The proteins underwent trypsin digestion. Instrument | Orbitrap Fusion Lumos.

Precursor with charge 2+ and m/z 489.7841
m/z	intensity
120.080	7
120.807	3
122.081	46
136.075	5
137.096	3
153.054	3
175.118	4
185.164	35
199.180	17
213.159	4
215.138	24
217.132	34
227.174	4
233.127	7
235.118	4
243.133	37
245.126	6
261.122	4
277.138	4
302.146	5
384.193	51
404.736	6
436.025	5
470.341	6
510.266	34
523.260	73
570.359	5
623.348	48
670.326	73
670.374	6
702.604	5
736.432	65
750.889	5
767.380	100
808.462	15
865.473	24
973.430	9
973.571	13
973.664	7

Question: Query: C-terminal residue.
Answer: R (arginine).

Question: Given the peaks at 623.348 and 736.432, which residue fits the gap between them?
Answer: The match is leucine or isoleucine (L/I): gap 113.084, residue mass 113.084.

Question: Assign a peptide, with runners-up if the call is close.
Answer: IEIISFTR
Estimated confidence: very strong, 99%

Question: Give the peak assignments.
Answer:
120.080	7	immonium F
120.807	3	n/a
122.081	46	n/a
136.075	5	n/a
137.096	3	n/a
153.054	3	n/a
175.118	4	y1
185.164	35	n/a
199.180	17	n/a
213.159	4	n/a
215.138	24	a2
217.132	34	n/a
227.174	4	n/a
233.127	7	n/a
235.118	4	n/a
243.133	37	b2
245.126	6	n/a
261.122	4	n/a
277.138	4	n/a
302.146	5	n/a
384.193	51	n/a
404.736	6	n/a
436.025	5	n/a
470.341	6	n/a
510.266	34	y4
523.260	73	n/a
570.359	5	n/a
623.348	48	y5
670.326	73	n/a
670.374	6	n/a
702.604	5	n/a
736.432	65	y6
750.889	5	n/a
767.380	100	n/a
808.462	15	n/a
865.473	24	y7
973.430	9	n/a
973.571	13	n/a
973.664	7	n/a

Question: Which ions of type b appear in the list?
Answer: b2.

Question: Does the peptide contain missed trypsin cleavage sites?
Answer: The peptide contains none.